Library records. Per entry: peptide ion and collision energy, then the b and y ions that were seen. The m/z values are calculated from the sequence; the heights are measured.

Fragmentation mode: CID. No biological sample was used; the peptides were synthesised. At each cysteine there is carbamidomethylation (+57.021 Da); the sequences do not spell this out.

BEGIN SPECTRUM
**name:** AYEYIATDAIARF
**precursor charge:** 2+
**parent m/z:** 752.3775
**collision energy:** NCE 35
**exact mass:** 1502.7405
# m/z	INTENSITY %	assignment
322.187	5	y2+
364.150	2	b3+
393.224	8	y3+
506.309	5	y4+
527.214	5	b4+
577.346	4	y5+
635.327	2	y11++
640.298	9	b5+
669.838	100	b12++
692.373	5	y6+
711.335	7	b6+
793.420	8	y7+
812.383	5	b7+
864.457	16	y8+
927.409	2	b8+
977.541	5	y9+
998.447	5	b9+
1111.531	11	b10+
1140.605	3	y10+
1182.568	7	b11+
1269.647	1	y11+
1338.669	1	b12+
END SPECTRUM

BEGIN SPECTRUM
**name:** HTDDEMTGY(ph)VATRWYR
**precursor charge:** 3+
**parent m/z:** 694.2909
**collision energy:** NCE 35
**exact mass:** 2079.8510
# m/z	INTENSITY %	assignment
239.114	8	b2+
338.182	6	y2+
340.685	8	y4++
354.141	2	b3+
391.209	6	y5++
415.653	1	b7++
426.727	9	y6++
444.164	1	b8++
469.168	5	b4+
476.262	5	y7++
524.262	13	y3+
565.678	100	b9++
598.210	5	b5+
615.213	1	b10++
626.287	8	y9++
650.731	5	b11++
676.811	22	y10++
680.363	3	y4+
729.251	4	b6+
742.331	16	y11++
779.306	5	b13++
781.410	2	y5+
806.853	19	y12++
830.299	1	b7+
852.448	2	y6+
864.366	16	y13++
872.345	4	b14++
887.320	2	b8+
921.879	38	y14++
951.516	1	y7+
953.877	6	b15++
972.403	22	y15++
1130.350	14	b9+
1251.567	1	y9+
END SPECTRUM

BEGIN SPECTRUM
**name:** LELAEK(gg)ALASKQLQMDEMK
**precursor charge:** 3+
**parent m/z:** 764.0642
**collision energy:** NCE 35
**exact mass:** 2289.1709
# m/z	INTENSITY %	assignment
243.134	18	b2+
261.615	6	y4++
278.153	7	y2+
327.135	5	y5++
356.218	16	b3+
391.165	10	y6++
399.721	2	b6++
407.196	10	y3+
427.255	11	b4+
435.240	4	b7++
447.707	9	y7++
511.736	9	y8++
522.223	10	y4+
527.301	7	b9++
556.298	22	b5+
575.783	15	y9++
619.299	34	y10++
634.864	15	b11++
653.263	21	y5+
654.818	40	y11++
698.893	43	b12++
711.360	27	y12++
746.879	77	y13++
755.435	46	b13++
781.322	21	y6+
798.436	15	b6+
819.465	12	b14++
867.948	28	y14++
869.473	15	b7+
884.985	9	b15++
894.406	33	y7+
932.469	67	y15++
942.498	52	b16++
967.987	87	y16++
982.557	13	b8+
1007.020	15	b17++
1022.465	24	y8+
1024.529	100	y17++
1053.594	17	b9+
1072.540	11	b18++
1089.051	22	y18++
1140.626	6	b10+
1150.559	5	y9+
1237.592	6	y10+
1268.721	9	b11+
1308.629	5	y11+
1421.713	2	y12+
END SPECTRUM

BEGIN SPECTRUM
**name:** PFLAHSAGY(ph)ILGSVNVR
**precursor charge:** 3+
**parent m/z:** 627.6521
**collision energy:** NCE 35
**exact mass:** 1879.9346
# m/z	INTENSITY %	assignment
245.128	1	b2+
274.187	2	y2+
287.669	1	y5++
316.180	2	y6++
358.213	2	b3+
372.722	6	y7++
388.230	12	y3+
429.250	3	b4+
487.299	10	y4+
512.718	65	b9++
566.309	4	b5+
569.260	100	b10++
574.331	22	y5+
579.289	3	y10++
653.341	1	b6+
654.313	12	b12++
697.829	8	b13++
724.378	3	b7+
726.853	7	y13++
744.436	31	y7+
747.363	4	b14++
762.372	2	y14++
781.399	1	b8+
804.385	5	b15++
818.914	4	y15++
853.919	5	b16++
857.520	4	y8+
892.448	1	y16++
1024.429	24	b9+
1137.513	20	b10+
END SPECTRUM

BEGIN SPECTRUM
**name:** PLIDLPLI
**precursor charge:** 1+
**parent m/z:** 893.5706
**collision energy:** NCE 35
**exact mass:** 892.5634
# m/z	INTENSITY %	assignment
324.228	8	b3+
342.239	12	y3+
439.255	62	b4+
455.323	15	y4+
552.339	100	b5+
570.350	2	y5+
649.392	18	b6+
683.434	5	y6+
762.476	54	b7+
796.518	2	y7+
END SPECTRUM

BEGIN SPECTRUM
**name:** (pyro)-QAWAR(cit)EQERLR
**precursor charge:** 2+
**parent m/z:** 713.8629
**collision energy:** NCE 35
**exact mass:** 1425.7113
# m/z	INTENSITY %	assignment
288.203	30	y2+
351.206	12	y5++
369.156	66	b3+
415.728	71	y6++
427.693	18	b7++
440.193	71	b4+
444.304	92	y3+
494.270	8	y7++
529.789	5	y8++
570.265	7	b9++
573.347	6	y4+
597.278	10	b5+
622.828	12	y9++
626.807	4	b10++
701.405	71	y5+
726.321	8	b6+
830.448	100	y6+
854.379	4	b7+
983.422	18	b8+
987.533	1	y7+
1139.523	18	b9+
1244.649	1	y9+
1252.607	32	b10+
END SPECTRUM

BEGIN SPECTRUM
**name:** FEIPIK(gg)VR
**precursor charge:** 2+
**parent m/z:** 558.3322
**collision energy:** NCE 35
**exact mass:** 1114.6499
# m/z	INTENSITY %	assignment
175.119	1	y1+
274.187	2	y2+
277.118	56	b2+
363.735	24	y5++
390.202	24	b3+
420.277	33	y6++
484.798	2	y7++
487.255	2	b4+
516.325	7	y3+
600.339	2	b5+
629.409	3	y4+
726.462	100	y5+
839.546	13	y6+
842.477	2	b6+
941.545	2	b7+
END SPECTRUM